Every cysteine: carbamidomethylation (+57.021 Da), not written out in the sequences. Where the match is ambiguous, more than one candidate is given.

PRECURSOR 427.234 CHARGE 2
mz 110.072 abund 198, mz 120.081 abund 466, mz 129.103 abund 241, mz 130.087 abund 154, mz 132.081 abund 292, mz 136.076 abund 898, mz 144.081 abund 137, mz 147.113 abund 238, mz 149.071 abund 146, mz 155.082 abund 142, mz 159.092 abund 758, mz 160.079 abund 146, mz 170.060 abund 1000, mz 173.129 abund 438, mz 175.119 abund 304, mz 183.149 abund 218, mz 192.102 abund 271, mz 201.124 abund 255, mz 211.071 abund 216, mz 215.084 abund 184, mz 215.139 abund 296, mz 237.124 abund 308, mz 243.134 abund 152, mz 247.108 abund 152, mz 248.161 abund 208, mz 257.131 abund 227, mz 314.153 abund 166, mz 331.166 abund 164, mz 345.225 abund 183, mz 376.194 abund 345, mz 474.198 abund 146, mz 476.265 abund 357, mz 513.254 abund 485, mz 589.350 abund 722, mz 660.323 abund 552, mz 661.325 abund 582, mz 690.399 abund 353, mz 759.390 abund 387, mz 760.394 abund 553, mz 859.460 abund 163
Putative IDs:
* YTLMIGR [0.99]
Modified residues: none | Calculated monoisotopic mass: 852.4528 Da | Explained intensity: 25% | Bonds covered: 5 of 6 | Neutral mass: 852.453 Da | Order taken from the database: I5-G6
Fragment matches: y1 +R at 175.119; y3 +IG at 345.225; y4 +M at 476.265; y5 +L at 589.350; y6 +T at 690.399; b2-H2O at 247.108; a2 at 237.124; immonium Y at 136.076
Looks chimeric with: WMTVVFHNSR (3+), giving y3 at 376.194; y4 at 513.254; y5 at 660.323; y6 at 759.390

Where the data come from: The sample is from Moorella thermoacetica ATCC 39073. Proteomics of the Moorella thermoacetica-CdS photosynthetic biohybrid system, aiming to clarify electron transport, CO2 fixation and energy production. Sample conditions: strain: ATCC 39073. Proteins were proteolysed with trypsin. Note that the data were acquired on Orbitrap Fusion Lumos with HCD fragmentation.